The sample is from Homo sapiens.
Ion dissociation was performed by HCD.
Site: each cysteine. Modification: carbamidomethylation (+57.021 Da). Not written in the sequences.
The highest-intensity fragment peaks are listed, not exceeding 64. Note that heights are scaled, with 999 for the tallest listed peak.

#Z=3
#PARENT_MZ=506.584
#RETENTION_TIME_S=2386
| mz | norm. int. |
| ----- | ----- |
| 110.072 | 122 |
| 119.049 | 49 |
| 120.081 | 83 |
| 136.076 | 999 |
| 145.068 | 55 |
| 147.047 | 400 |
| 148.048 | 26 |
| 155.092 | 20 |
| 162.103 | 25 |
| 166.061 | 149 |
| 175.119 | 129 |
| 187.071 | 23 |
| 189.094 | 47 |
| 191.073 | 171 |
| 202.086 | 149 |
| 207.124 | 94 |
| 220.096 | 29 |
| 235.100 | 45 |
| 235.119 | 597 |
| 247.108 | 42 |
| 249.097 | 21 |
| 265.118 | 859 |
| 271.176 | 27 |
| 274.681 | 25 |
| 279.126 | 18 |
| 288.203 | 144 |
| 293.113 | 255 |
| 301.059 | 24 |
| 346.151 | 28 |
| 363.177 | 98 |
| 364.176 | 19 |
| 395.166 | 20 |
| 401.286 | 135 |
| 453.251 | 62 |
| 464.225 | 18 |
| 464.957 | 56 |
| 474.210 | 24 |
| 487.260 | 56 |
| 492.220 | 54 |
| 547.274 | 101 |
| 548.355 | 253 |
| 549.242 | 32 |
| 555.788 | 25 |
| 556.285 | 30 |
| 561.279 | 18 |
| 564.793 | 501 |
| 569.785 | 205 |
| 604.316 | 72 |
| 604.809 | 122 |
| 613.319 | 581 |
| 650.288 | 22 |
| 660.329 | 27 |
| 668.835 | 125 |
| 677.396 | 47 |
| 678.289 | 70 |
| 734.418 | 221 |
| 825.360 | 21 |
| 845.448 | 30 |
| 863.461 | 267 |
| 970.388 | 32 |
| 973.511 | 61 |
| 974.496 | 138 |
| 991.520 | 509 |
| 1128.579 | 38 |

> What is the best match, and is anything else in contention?
YEPHQEGEFILR
Confidence: 99%
Next best: none

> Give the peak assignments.
175.12 y1, 288.20 y2, 401.29 y3, 548.36 y4, 274.68 y4^2, 677.40 y5, 734.42 y6, 863.46 y7, 991.52 y8, 1128.58 y9, 564.79 y9^2, 613.32 y10^2, 293.11 b2, 970.39 b8, 271.18 y2-17, 845.45 y7-18, 973.51 y8-18, 974.50 y8-17, 487.26 y8-18^2, 555.79 y9-18^2, 556.29 y9-17^2, 604.32 y10-18^2, 604.81 y10-17^2, 668.84 y11-18^2, 265.12 a2, 187.07 int(EG), 207.12 int(PH-28), 235.12 int(PH), 363.18 int(PHQ), 395.17 int(HQE), 492.22 int(EPHQ), 549.24 int(PHQEG), 110.07 H immonium, 120.08 F immonium, 136.08 Y immonium

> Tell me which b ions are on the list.
b2 and b8.

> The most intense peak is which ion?
The peak at m/z 136.076 is Y immonium: the immonium ion of tyrosine.

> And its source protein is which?
Calpain-3 (CAPN3, P20807), residues 561 to 572.

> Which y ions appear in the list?
y1, y2, y3, y4, y5, y6, y7, y8, y9 and y10.